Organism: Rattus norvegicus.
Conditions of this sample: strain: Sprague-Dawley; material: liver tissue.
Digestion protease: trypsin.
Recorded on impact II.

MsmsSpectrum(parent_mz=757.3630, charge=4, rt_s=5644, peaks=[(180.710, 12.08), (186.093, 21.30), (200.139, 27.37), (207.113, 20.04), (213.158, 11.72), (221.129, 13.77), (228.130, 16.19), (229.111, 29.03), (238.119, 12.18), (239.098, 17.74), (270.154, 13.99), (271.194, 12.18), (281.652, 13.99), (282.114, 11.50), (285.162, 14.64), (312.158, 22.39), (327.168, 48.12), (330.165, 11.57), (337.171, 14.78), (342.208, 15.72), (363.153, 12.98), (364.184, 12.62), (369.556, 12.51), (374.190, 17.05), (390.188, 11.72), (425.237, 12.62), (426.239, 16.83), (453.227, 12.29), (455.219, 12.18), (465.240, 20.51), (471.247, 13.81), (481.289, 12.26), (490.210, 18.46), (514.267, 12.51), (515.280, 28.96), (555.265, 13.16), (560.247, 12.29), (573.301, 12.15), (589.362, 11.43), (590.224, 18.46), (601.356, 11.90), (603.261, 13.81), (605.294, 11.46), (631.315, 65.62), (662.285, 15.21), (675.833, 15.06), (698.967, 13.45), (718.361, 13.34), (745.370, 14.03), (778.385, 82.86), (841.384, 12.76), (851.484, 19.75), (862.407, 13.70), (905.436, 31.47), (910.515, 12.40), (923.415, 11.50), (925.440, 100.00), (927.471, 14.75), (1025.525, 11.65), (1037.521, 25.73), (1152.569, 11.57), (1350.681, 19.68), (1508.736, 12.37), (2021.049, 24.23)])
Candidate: ASPAPAAGPGQMSFTFASPTQVFFDGANVR
Match confidence: 90%
Alternatives: none close
Modified residues: none; Molecular formula: C136H200N36O41S; Error: -5.4 ppm; Intensity explained: 37%; Bond coverage: 8 of 29; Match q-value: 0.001; Measured neutral mass: 3025.423 Da
Identified fragments:
  925.440 y8
  778.385 y7
  631.315 y6
  327.168 b4
  905.436 b11
  465.240 int. PAPAAG
  1350.681 y12
  228.130 a3
  675.833 y12 2+
  1508.736 y14
  238.119 b3-H2O
  573.301 int. PTQVF
  1152.569 y10
  605.294 b8-H2O